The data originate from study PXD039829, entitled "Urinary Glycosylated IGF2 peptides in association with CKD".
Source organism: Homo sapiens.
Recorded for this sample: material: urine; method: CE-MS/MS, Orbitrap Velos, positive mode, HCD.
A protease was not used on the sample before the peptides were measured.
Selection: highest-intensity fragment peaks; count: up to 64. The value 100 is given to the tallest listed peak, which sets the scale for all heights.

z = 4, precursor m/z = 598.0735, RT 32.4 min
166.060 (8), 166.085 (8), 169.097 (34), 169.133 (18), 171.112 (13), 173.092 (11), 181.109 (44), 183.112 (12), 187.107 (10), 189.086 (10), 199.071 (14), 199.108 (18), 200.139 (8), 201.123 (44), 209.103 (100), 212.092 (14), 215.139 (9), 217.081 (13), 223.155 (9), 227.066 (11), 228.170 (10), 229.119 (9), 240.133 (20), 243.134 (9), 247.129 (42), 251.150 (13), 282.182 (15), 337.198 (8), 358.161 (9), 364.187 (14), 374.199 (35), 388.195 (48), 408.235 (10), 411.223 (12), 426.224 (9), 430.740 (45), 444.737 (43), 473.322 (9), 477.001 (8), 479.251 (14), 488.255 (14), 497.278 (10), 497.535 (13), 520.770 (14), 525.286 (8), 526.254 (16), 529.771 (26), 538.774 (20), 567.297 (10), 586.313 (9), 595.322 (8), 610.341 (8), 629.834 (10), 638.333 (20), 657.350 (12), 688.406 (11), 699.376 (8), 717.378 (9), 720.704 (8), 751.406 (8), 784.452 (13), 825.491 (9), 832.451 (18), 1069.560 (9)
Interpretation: HAKATEHLSTLSEKAKPALEDL
Est. probability: 99%
Modified residues: none; Chemical formula: C104H173N29O35; Theoretical neutral mass: 2388.2649 Da; Intensity explained: 65%; Backbone bonds with an ion: 12 of 21; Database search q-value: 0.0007; Taxon: Homo sapiens
Peak assignments:
166.060 8 n/a
166.085 8 n/a
169.097 34 int PA
169.133 18 n/a
171.112 13 n/a
173.092 11 int AT
181.109 44 a2
183.112 12 int LS-H2O
187.107 10 n/a
189.086 10 int ST
199.071 14 int SE-H2O
199.108 18 n/a
200.139 8 int AK
201.123 44 int LS
209.103 100 b2
212.092 14 n/a
215.139 9 int TL
217.081 13 int SE
223.155 9 int HL-CO
227.066 11 n/a
228.170 10 n/a
229.119 9 y2-H2O
240.133 20 n/a
243.134 9 int LE
247.129 42 y2
251.150 13 int HL
282.182 15 int PAL
337.198 8 b3
358.161 9 y3-H2O
364.187 14 n/a
374.199 35 n/a
388.195 48 b7++
408.235 10 b4
411.223 12 int PALE
426.224 9 b12+++
430.740 45 n/a
444.737 43 b8++
473.322 9 n/a
477.001 8 n/a
479.251 14 b9-H2O++
488.255 14 b9++
497.278 10 n/a
497.535 13 n/a
520.770 14 n/a
525.286 8 n/a
526.254 16 int PALED
529.771 26 b10-H2O++
538.774 20 b10++
567.297 10 n/a
586.313 9 b11-H2O++
595.322 8 b11++
610.341 8 n/a
629.834 10 b12-H2O++
638.333 20 b6
657.350 12 y6
688.406 11 n/a
699.376 8 y13-NH3++
717.378 9 n/a
720.704 8 n/a
751.406 8 y14++
784.452 13 n/a
825.491 9 n/a
832.451 18 n/a
1069.560 9 n/a